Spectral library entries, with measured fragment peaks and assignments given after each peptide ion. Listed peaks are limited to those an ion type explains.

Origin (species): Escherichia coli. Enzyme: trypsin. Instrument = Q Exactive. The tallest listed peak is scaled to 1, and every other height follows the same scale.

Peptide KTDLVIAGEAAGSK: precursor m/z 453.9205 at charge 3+
102.055|0.29 <imm(E)>
129.102|0.66 <y1-H2O+>
130.086|0.23 <y1-NH3+>
147.113|0.50 <y1+>
234.144|0.18 <y2+>
258.109|0.26 <internal AGE>
291.166|0.47 <y3+>
330.166|0.15 <internal TDL>
345.177|0.16 <b3+>
362.203|0.40 <y4+>
433.241|0.46 <y5+>
458.259|0.35 <b4+>
529.336|0.23 <a5+>
539.323|0.13 <b5-H2O+>
557.329|1.00 <b5+>
562.286|0.12 <y6+>
619.304|0.80 <y7+>
642.415|0.10 <a6+>
670.414|0.33 <b6+>
690.339|0.81 <y8+>
803.424|0.13 <y9+>
Probability correct: 99%